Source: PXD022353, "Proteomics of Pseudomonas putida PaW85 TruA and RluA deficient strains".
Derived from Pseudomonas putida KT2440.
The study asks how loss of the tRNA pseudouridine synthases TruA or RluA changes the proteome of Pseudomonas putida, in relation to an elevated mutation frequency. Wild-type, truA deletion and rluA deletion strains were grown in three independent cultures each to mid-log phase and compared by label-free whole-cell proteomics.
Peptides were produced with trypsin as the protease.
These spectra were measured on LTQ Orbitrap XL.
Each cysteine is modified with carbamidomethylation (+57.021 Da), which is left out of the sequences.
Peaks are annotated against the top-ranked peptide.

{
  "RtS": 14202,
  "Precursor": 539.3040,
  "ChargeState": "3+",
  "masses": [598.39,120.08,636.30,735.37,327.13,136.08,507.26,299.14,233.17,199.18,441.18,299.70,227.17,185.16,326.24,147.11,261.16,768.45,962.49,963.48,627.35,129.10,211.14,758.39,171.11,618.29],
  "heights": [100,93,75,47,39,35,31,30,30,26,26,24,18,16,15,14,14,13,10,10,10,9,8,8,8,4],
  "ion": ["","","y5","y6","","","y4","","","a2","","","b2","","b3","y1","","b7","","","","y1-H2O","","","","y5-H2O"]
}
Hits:
1. LLVLAEELVESCLK (confidence 99%)
Modified residues: only the fixed ones
Precursor mass error: -0.0 ppm
Neutral mass: 1614.890 Da